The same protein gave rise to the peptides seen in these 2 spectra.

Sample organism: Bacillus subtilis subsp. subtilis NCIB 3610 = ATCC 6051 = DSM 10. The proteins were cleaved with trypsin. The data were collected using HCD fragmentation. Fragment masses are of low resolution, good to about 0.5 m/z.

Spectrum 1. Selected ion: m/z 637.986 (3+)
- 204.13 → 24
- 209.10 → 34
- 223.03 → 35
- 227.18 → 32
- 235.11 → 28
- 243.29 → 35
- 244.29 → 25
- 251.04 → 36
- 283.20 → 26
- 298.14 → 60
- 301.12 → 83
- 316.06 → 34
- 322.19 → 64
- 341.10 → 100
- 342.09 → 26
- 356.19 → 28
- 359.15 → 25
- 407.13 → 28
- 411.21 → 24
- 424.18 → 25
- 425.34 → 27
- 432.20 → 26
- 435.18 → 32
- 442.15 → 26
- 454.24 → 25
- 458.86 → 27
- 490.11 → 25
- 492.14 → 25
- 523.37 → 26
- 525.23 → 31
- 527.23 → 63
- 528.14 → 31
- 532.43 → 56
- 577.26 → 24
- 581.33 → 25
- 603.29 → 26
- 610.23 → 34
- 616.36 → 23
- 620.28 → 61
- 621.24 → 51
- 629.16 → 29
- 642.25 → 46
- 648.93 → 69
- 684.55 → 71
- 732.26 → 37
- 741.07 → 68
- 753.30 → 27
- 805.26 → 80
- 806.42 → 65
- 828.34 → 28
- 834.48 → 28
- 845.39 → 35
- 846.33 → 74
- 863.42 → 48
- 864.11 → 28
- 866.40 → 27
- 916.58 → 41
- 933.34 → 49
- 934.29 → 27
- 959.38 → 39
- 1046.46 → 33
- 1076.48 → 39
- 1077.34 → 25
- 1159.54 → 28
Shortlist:
  DANMLAHLLQYDSVHGK [secure, 99%]
Labelled peaks: {"y2": 204.13, "b3": 301.12, "y3": 341.10, "b4": 432.20, "b9^2": 490.11, "y5": 527.23, "y6": 642.25, "y11^2": 648.93, "y12^2": 684.55, "y13^2": 741.07, "b7": 753.30, "y7": 805.26, "y15^2": 863.42, "b8": 866.40, "y8": 933.34, "y8 M+1": 934.29, "y9": 1046.46, "y10": 1159.54}

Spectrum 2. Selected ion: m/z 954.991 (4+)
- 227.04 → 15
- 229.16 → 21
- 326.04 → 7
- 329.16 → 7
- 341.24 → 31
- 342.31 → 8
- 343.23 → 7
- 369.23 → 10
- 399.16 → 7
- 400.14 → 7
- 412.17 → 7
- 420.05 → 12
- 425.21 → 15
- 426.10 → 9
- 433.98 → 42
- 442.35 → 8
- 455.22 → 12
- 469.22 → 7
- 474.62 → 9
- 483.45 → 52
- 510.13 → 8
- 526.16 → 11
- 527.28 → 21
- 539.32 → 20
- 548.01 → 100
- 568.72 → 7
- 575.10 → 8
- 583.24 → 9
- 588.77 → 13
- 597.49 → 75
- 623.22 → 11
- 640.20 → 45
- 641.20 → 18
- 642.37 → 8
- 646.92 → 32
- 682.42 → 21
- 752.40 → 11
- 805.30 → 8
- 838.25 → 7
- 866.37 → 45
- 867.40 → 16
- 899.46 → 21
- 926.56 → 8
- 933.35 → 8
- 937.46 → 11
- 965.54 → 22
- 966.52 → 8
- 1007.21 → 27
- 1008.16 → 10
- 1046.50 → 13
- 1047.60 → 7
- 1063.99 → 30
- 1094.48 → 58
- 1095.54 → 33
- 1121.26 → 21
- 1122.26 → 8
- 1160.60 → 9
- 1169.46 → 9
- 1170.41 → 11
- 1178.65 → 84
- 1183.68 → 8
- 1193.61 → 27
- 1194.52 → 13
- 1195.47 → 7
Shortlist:
  RAALNNPEVEVVAVNDLTDANMLAHLLQYDSVHGK [secure, 99%]
Labelled peaks: {"y3": 341.24, "b7^2": 369.23, "b4": 412.17, "b8^2": 433.98, "b9^2": 483.45, "b5": 526.16, "y5": 527.28, "b10^2": 548.01, "b11^2": 597.49, "b6-NH3": 623.22, "b6": 640.20, "b6 M+1": 641.20, "b12^2": 646.92, "b13^2": 682.42, "y7": 805.30, "b8": 866.37, "b8 M+1": 867.40, "y8": 933.35, "a9": 937.46, "b9": 965.54, "b9 M+1": 966.52, "y18^2": 1007.21, "y9": 1046.50, "y9 M+1": 1047.60, "y19^2": 1063.99, "b10": 1094.48, "b10 M+1": 1095.54, "y20^2": 1121.26, "b11": 1193.61, "b11 M+1": 1194.52}

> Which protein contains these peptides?
Glyceraldehyde-3-phosphate dehydrogenase 1 (gapA, P09124).

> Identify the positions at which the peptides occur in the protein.
RAALNNPEVEVVAVNDLTDANMLAHLLQYDSVHGK (19-53), DANMLAHLLQYDSVHGK (37-53).

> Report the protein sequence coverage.
10% (35 of 335 residues).